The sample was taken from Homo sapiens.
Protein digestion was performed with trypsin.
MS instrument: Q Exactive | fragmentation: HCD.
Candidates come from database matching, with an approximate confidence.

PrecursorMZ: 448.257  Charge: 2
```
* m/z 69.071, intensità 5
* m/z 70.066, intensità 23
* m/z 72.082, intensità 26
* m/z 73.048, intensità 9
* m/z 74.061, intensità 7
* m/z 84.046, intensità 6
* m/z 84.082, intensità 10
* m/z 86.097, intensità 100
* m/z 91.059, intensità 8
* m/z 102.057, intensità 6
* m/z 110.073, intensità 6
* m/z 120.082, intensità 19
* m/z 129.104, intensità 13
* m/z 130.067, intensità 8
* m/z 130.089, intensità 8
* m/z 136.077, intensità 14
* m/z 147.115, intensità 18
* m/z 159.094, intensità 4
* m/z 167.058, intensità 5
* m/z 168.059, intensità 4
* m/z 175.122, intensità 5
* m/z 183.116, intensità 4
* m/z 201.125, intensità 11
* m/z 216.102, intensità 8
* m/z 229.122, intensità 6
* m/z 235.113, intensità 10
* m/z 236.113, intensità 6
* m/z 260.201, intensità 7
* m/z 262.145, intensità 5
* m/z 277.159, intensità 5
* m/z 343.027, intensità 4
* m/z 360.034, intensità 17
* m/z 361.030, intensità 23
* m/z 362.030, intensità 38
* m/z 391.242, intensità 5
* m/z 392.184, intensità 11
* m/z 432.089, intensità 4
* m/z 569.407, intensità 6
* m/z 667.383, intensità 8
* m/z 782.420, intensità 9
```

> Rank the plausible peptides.
IDYLMLK
Estimated probability: 99%
Not ruled out: -

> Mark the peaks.
immonium K-NH3 (84.082), immonium L/I (86.097), y1-H2O (129.104), y1-NH3 (130.089), immonium Y (136.077), y1 (147.115), a2 (201.125), b2 (229.122), y2 (260.201), y3 (391.242), b3 (392.184), y5 (667.383), y6 (782.420)

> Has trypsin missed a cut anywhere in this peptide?
No, none.

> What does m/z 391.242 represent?
m/z 391.242 is identified as y3, representing the last 3 residues (MLK), charge 1+.

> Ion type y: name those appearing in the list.
y1, y2, y3, y5 and y6.